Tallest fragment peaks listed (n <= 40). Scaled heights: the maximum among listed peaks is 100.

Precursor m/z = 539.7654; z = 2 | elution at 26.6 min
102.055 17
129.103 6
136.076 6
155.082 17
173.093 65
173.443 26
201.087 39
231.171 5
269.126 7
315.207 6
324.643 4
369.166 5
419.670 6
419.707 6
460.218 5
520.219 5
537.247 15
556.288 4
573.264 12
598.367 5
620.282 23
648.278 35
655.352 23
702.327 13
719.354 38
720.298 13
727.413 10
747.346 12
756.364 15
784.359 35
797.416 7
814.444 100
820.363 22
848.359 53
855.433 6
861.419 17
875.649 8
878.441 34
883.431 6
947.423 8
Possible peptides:
#1 AESERM(ox)QVL, 99%
Mods: oxidation on M6
Formula: C43H75N13O17S
Matched intensity: 60%
Cleavages seen: 5 of 8
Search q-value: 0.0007
Protein: Connector enhancer of kinase suppressor of ras 2 (CNKSR2, Q8WXI2)
Location: 827-835
Peaks accounted for:
ion	m/z
imm. E	102.055
a2	173.093
b2	201.087
y2	231.171
internal-SERM(ox)	520.219
b5	573.264
y5-CH4SO	598.367
b6	720.298
y6-CH4SO	727.413
b7-CH4SO	784.359
y7-CH4SO	814.444
a7	820.363
b7	848.359
y7-NH3	861.419
y7	878.441
b8-CH4SO	883.431
b8	947.423

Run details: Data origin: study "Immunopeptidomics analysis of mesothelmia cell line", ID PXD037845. Sample from Homo sapiens. No protease digestion was performed before the peptides were measured. Tandem mass spectra were obtained on Orbitrap Fusion.